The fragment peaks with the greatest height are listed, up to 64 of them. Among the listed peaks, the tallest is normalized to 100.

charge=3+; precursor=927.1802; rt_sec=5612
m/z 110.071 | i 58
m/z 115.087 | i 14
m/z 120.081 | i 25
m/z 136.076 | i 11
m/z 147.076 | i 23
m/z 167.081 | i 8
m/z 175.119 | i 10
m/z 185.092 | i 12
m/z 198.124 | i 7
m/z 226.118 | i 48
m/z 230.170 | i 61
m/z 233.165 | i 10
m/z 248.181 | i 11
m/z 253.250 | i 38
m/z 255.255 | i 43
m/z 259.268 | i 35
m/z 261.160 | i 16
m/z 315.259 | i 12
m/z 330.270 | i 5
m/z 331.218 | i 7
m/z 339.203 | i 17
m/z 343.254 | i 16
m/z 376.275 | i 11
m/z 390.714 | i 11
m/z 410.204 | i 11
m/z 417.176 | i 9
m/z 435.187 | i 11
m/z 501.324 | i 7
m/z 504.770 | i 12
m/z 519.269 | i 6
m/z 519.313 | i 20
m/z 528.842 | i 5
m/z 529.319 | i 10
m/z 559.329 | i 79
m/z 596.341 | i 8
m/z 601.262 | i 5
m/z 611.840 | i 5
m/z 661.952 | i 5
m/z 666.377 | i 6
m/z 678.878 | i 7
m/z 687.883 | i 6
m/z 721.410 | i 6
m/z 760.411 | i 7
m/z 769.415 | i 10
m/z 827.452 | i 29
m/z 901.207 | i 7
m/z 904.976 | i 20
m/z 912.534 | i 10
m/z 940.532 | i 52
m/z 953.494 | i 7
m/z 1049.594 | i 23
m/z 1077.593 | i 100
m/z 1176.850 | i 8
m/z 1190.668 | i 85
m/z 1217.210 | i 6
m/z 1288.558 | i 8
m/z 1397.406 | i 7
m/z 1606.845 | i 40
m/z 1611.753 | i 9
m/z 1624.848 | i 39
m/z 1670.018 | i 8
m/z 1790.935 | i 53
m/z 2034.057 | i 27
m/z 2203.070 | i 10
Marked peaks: 147.076 = y1, 331.218 = b1, 559.329 = b3, 827.452 = b6, 940.532 = b7, 1077.593 = b8, 1190.668 = b9, 687.883 = b11(2+), 769.415 = b12(2+), 1624.848 = b13, 904.976 = b15(2+), 953.494 = b16(2+), 2034.057 = b17, 678.878 = b11-H2O(2+), 760.411 = b12-H2O(2+), 1606.845 = b13-H2O, 1790.935 = b15-H2O, 912.534 = a7, 1049.594 = a8, 167.081 = int PS-H2O, 185.092 = int PS, 198.124 = int PQ-CO, 226.118 = int PQ, 233.165 = int IF-CO, 261.160 = int IF, 339.203 = int PQL, 410.204 = int PSPQ, 435.187 = int PSYS, 519.269 = int PNGLH, 110.071 = imm H, 120.081 = imm F, 136.076 = imm Y, 230.170 = tag ion
First choice: [TMT6plex]-TIDPNGLHLPSYSPSPQLIFIIQ
Conf.: high
Other contenders: none close
Modifications: a TMT 6/10/11-plex tag on the N-terminus
Chemical formula: C127[13C]4H204N29[15N]O36
Theoretical neutral mass: 2778.5159 Da
Matched intensity: 72%
Backbone bonds with an ion: 13 of 22
Precursor neutral mass: 2778.519 Da
Peptide ends: one end was not made by the enzyme

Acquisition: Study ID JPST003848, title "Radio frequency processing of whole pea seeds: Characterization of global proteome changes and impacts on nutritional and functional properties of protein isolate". Organism: Lathyrus oleraceus subsp. oleraceus. Proteins were cut into peptides with trypsin. Spectra from Q Exactive.